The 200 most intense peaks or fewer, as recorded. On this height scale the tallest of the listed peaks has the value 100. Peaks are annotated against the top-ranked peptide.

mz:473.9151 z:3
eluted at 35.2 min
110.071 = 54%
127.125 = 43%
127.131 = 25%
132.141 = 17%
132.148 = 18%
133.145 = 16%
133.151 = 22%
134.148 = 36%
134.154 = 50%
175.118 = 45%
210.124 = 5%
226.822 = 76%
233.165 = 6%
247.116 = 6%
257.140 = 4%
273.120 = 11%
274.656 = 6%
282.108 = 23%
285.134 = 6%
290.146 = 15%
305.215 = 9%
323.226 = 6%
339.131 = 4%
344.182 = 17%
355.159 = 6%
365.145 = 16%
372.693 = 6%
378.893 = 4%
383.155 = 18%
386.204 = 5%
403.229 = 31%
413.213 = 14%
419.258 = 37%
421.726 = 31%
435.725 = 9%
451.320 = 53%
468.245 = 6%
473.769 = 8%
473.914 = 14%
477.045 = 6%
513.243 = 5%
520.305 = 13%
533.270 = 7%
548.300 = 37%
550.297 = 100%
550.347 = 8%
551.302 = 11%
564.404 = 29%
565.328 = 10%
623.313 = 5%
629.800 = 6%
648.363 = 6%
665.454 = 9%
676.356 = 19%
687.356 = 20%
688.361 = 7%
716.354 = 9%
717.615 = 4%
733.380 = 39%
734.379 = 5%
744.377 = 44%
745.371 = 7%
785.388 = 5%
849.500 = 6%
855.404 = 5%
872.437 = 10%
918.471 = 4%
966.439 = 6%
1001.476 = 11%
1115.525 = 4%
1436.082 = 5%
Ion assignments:
550.297  y4
110.071  immonium H
134.154  tag reporter
175.118  y1
744.377  y6
127.125  tag reporter
733.380  b4
548.300  b2
419.258  b1
134.148  tag reporter
403.229  y3
127.131  tag reporter
133.151  tag reporter
687.356  y5
676.356  b3
132.148  tag reporter
344.182  y5²⁺
132.141  tag reporter
133.145  tag reporter
290.146  y2
473.914  precursor³⁺
520.305  a2
1001.476  y8
273.120  y2-NH3
551.302  y4+i
872.437  y7
716.354  b4-NH3
305.215  tag ion
435.725  b5²⁺
533.270  y4-NH3
688.361  y5+i
285.134  int. HF
372.693  y6²⁺
648.363  a3
468.245  precursor-NH3³⁺
734.379  b4+i
513.243  int. HFID
855.404  y7-NH3
623.313  b8²⁺
386.204  y3-NH3
257.140  int. HF-CO
Candidate: (+304.21)-NEQGHFIDR
Chance of being right: 0.99
Other candidates: -
Formula: C55[13C]7H95N17[15N]2O19; Error: +0.5 ppm; Protein's organism: Bdellovibrio bacteriovorus; Neutral mass: 1418.723 Da; Residues whose order the peaks leave open: none

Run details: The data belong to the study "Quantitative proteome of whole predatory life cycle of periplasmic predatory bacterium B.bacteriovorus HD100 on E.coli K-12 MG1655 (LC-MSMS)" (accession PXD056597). Derived from Bdellovibrio bacteriovorus HD100. Conditions of this sample: strain: HD100 and K-12 MG1655; material: cell pellet; genotype: wild type; medium: Ca/HEPES buffer. Cleavage enzyme: trypsin. MS instrument: Orbitrap Fusion Lumos.